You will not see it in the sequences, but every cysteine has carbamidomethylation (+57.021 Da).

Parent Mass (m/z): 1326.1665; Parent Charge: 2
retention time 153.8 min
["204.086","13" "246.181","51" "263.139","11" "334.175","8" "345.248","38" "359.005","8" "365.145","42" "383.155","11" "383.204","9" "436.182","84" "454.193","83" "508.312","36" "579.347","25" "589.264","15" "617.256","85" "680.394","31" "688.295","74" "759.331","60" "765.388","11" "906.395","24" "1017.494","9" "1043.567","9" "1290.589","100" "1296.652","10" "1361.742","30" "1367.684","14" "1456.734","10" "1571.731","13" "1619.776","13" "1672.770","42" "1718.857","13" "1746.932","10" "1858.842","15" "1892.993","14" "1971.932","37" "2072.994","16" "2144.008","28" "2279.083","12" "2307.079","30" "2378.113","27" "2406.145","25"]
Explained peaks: 246.181 -> y2, 345.248 -> y3, 508.312 -> y4, 579.347 -> y5, 680.394 -> y6, 1361.742 -> y12, 1892.993 -> y16, 383.155 -> b4, 454.193 -> b5, 617.256 -> b6, 688.295 -> b7, 759.331 -> b8, 906.395 -> b9, 1290.589 -> b12, 1571.731 -> b15, 1672.770 -> b16, 1858.842 -> b17, 1971.932 -> b18, 2072.994 -> b19, 2144.008 -> b20, 2307.079 -> b21, 2406.145 -> b22, 365.145 -> b4-H2O, 436.182 -> b5-H2O, 589.264 -> a6, 2279.083 -> a21, 263.139 -> int YV, 334.175 -> int AYV
Match: [Gln->pyro-Glu]-QPSSAYAAFNNRPPSTWLTAYVVK (prob. 0.99)
Monoisotopic mass: 2650.3180 Da; Mass error: +0.2 ppm; Matched intensity: 87%; Observed mass: 2650.318 Da

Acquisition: The proteins underwent trypsin digestion. Source instrument: Q Exactive Plus.